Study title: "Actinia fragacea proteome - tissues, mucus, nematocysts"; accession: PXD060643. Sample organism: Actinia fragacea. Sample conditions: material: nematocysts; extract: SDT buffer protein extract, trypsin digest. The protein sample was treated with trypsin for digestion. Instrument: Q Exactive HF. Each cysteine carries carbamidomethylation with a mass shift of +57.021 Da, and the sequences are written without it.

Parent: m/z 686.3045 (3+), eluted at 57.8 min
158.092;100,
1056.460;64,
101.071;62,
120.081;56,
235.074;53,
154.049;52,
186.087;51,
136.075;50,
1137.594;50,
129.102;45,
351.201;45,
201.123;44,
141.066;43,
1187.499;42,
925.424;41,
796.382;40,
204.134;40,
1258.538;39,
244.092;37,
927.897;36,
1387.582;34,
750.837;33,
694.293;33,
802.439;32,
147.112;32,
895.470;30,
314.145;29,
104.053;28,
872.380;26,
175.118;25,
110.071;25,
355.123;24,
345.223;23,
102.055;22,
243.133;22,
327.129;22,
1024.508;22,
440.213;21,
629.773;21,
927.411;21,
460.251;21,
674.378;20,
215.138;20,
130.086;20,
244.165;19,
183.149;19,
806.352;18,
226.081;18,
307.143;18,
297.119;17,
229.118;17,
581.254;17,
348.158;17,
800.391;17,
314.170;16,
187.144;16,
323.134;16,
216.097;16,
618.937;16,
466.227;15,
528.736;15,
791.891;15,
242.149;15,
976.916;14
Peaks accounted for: imm. Q (101.071); imm. E (102.055); imm. M (104.053); imm. F (120.081); y_1-H2O (129.102); y_1-NH3 (130.086); y_1 (147.112); a_2 (158.092); b_2 (186.087); y_2 (204.134); int EL-CO (215.138); int NE-CO (216.097); int NE-H2O (226.081); int EL (243.133); int NE (244.092); b_3-NH3 (297.119); b_3 (314.145); int LEA (314.170); y_3 (351.201); y_4 (466.227); y_9++ (528.736); y_5 (581.254); y_11++ (629.773); y_12++ (694.293); y_13++ (750.837); y_7 (796.382); y_14-H2O++ (806.352); y_15++ (872.380); y_8 (925.424); y_16-H2O++ (927.411); y_16-NH3++ (927.897); y_9 (1056.460); y_10 (1187.499); y_11 (1258.538); y_12 (1387.582)
Peptide call: NAQNELEAMMESKDDFGK
Confidence in the match: 99%
Lower-ranked matches: n/a
PTMs: none; Error: +1.9 ppm; Share of listed intensity explained: 61%; Backbone bonds with an ion: 14 of 17; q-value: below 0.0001; Protein: Myosin-10-like (LOC116307794, A0A6P8J216); Residues: 1496-1513; Observed mass: 2055.892 Da; Stretches of unproven order: N1-A2, N4-E5, S12-K13